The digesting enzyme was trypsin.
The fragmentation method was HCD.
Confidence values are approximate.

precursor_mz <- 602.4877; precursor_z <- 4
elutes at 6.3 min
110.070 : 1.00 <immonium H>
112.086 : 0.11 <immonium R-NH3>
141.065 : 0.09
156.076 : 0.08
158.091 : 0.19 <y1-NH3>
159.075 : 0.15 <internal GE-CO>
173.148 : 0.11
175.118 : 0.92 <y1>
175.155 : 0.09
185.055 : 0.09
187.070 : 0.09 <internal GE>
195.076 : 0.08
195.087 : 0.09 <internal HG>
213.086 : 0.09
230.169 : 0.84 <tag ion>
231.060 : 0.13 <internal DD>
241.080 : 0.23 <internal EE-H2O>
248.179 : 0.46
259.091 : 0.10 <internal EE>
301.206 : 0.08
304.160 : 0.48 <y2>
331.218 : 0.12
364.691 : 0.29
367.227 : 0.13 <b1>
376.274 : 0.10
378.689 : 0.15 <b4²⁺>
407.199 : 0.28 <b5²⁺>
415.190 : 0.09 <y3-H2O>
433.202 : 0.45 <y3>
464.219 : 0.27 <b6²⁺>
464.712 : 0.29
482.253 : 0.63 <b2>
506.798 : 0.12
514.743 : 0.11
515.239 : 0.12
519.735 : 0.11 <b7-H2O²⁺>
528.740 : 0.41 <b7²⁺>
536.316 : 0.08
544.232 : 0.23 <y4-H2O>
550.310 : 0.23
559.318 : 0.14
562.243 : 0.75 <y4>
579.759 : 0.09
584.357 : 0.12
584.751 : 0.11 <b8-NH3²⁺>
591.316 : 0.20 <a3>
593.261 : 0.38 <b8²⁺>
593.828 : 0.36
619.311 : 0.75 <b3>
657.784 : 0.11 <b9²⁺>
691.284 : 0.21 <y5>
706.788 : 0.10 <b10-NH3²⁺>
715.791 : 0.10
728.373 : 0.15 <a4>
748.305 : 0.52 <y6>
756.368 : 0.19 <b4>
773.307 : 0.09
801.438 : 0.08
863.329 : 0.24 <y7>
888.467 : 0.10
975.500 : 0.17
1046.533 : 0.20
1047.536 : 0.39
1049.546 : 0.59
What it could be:
  [+229.1629]-HDHHGNEEEDDDGEEEER (99%)
Calculated mass: 2405.9431 Da
Cleavages seen: 16 of 17
Precursor neutral mass: 2405.922 Da
Order taken from the database: none